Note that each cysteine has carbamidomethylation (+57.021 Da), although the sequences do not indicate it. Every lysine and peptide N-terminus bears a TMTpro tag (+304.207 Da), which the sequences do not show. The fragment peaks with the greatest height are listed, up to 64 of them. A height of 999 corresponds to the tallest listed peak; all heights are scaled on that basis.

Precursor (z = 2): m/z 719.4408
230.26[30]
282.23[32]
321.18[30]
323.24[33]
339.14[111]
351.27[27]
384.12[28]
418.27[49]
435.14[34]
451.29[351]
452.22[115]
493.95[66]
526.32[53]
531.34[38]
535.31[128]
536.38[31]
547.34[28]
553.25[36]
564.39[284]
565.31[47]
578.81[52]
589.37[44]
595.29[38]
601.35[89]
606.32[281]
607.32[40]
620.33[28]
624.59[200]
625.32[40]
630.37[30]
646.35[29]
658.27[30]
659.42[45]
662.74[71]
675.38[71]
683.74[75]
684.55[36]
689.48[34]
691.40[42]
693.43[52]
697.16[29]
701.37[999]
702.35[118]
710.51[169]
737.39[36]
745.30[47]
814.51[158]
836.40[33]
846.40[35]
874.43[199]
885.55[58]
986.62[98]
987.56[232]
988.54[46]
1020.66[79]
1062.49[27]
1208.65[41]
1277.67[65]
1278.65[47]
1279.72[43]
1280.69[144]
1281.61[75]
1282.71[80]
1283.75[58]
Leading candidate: M[Oxidation]TLAHIK, medium, 70% / M[Oxidation]TALHIK, very low, 25%
Assignments (first sequence):
y1	451.29
b1	452.22
y6++	493.95
b2-H2O	535.31
b2-H2O isotope	536.38
y2-NH3	547.34
b2	553.25
y2	564.39
y2 isotope	565.31
y3	701.37
y3 isotope	702.35
prec-H2O++	710.51
b4	737.39
b5	874.43
y5	885.55
y6	986.62
b6	987.56
b6 isotope	988.54

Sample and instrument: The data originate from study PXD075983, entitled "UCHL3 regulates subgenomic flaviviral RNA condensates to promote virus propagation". organism=Homo sapiens. Proteins were proteolysed with trypsin. Measured on Q Exactive HF (CID). Fragment masses are of low resolution, good to about 0.5 m/z.